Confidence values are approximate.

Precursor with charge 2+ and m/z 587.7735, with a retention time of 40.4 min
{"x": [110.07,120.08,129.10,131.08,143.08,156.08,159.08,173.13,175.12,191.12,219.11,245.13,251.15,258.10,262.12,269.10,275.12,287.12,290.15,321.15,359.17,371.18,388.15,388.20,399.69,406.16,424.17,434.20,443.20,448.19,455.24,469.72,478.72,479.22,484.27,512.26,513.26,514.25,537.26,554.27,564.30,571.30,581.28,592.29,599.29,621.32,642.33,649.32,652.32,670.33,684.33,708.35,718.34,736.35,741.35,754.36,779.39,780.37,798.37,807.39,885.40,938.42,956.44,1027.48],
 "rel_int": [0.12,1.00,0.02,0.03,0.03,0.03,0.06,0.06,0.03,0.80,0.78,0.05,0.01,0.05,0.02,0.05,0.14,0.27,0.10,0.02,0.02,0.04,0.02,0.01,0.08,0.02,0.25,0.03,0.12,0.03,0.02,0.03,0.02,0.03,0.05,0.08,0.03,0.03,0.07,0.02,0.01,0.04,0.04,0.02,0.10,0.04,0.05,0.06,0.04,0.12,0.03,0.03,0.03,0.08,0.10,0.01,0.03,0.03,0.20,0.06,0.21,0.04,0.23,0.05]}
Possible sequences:
* FAASGGFLHHM	0.99
Modifications: none
Mass error: -5.5 ppm
Protein: Polymerase delta-interacting protein 3 (POLDIP3, Q9BY77)
Protein positions: 201-211
Neutral mass: 1173.532 Da
Residues the ladder does not order: H10-M11
Assignments: 287.12 y2 +HM, 424.17 y3 +H, 537.26 y4 +L, 684.33 y5 +F, 741.35 y6 +G, 371.18 y6^2, 798.37 y7 +G, 399.69 y7^2, 885.40 y8 +S, 443.20 y8^2, 956.44 y9 +A, 478.72 y9^2, 1027.48 y10 +A, 219.11 b2 +FA, 290.15 b3 +A, 434.20 b5 +SG, 269.10 y2-18, 406.16 y3-18, 938.42 y9-18, 469.72 y9-18^2, 359.17 b4-18, 191.12 a2, 131.08 internal-AS-28, 143.08 internal-AA, 159.08 internal-AS, 251.15 internal-LH, 262.12 internal-GGF, 275.12 internal-HH, 455.24 internal-GFLH, 110.07 Imm-H, 120.08 Imm-F

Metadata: The specimen is from Homo sapiens. Fragmentation mode: HCD.